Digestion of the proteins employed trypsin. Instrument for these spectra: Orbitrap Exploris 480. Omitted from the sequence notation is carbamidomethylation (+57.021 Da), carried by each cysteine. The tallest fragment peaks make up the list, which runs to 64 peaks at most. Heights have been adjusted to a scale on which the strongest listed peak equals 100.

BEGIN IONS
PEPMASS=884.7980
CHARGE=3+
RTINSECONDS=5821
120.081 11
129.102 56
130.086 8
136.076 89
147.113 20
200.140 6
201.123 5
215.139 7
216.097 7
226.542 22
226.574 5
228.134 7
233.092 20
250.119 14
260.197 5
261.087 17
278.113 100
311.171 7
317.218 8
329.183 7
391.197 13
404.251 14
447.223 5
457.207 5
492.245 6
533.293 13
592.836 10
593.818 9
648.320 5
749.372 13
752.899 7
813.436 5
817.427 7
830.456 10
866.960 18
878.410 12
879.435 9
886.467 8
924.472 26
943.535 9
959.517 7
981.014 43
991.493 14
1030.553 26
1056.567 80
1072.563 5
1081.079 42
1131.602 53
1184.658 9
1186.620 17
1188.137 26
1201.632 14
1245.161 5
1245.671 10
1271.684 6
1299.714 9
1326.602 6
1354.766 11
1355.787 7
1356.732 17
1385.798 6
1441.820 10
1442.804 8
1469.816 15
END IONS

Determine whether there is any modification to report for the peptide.
None to report.

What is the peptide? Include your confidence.
YNLTTVLDVERFPIIETDESGIK
ID confidence: secure, 99%
Also possible: none

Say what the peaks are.
278.113,b2
136.076,imm(Y)
129.102,y1-H2O
1131.602,y20++
981.014,y17++
1081.079,y19++
1188.137,y21++
1030.553,y18++
924.472,y16++
147.113,y1
866.960,y15++
261.087,b2-NH3
404.251,y4
1201.632,y11
250.119,a2
991.493,y9
391.197,b3
533.293,y5
749.372,y7
878.410,y8
120.081,imm(F)
1245.671,y22++ isotope
317.218,y3
130.086,y1-NH3
311.171,int(NLT-H2O)
329.183,int(NLT)
228.134,int(NL)
752.899,y13++
817.427,y14++
215.139,int(LT)
492.245,b4
200.140,int(NL-CO)
1245.161,y22++
260.197,y2
648.320,y6
1072.563,y19-NH3++
201.123,int(TV)
Probable second peptide in the scan: ARIVENFLNEIGIKPEELSAVVGR/3 at m/z 885.16, with b7 830.456, b8 943.535, y9 959.517, y10 1056.567, y11 1184.658, b10 1186.620, b11 1299.714, y13 1354.766, b12 1356.732, b13 1469.816